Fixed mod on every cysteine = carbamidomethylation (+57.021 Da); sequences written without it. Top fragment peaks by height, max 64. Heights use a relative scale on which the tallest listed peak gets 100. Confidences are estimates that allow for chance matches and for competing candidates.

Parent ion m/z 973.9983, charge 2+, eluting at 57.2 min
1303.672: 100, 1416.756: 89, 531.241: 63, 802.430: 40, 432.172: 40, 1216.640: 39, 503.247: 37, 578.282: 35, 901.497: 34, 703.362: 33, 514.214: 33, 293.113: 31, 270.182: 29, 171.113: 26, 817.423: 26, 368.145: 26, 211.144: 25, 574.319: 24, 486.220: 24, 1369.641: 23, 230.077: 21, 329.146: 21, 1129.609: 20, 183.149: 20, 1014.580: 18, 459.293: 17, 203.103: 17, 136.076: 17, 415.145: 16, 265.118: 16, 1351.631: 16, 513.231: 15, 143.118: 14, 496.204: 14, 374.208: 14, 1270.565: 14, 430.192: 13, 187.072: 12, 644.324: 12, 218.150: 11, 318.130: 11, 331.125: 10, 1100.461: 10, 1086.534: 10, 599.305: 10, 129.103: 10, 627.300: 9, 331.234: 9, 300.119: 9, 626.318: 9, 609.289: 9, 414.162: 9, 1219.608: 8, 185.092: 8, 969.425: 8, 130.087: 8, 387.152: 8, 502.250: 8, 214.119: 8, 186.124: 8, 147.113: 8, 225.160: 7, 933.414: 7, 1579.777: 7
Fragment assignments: y1 +K at 147.113 | y2 +A at 218.150 | y3 +I at 331.234 | y4 +Q at 459.293 | y5 +D at 574.319 | y6 +E at 703.362 | y7 +V at 802.430 | y8 +V at 901.497 | y9 +I at 1014.580 | y10 +D at 1129.609 | y11 +S at 1216.640 | y12 +S at 1303.672 | y13 +L at 1416.756 | b2 +TT at 203.103 | b3 +D at 318.130 | b4 +N at 432.172 | b5 +V at 531.241 | b6 +L at 644.324 | b9 +SSD at 933.414 | y1-H2O at 129.103 | y1-NH3 at 130.087 | b2-H2O at 185.092 | b3-H2O at 300.119 | b4-H2O at 414.162 | b4-NH3 at 415.145 | b5-H2O at 513.231 | b5-NH3 at 514.214 | b6-H2O at 626.318 | b6-NH3 at 627.300 | a5 at 503.247 | NV-CO internal at 186.124 | NV internal at 214.119 | DN internal at 230.077 | DNV internal at 329.146 | TDN internal at 331.125 | TDNV internal at 430.192 | EDQI internal at 486.220
Potential peptides:
- TTDNVLSSDIVVEDQIAK: 0.99
Modified residues: none; Error: -1.2 ppm; Backbone bonds with an ion: 16 of 17; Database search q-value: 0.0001; Observed mass: 1945.982 Da; Specificity: one end was not made by the enzyme

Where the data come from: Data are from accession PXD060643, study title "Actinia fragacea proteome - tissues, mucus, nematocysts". This sample is of Actinia fragacea origin. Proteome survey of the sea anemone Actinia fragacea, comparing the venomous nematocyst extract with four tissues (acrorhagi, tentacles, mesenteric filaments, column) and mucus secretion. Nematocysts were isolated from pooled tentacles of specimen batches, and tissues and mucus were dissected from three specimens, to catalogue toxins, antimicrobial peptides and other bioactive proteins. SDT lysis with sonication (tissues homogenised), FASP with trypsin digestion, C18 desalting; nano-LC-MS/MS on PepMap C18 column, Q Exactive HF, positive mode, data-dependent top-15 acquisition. Conditions of this sample: extract: SDT buffer protein extract, trypsin digest. The proteins were cleaved with trypsin. Instrument and fragmentation method: Q Exactive HF, HCD.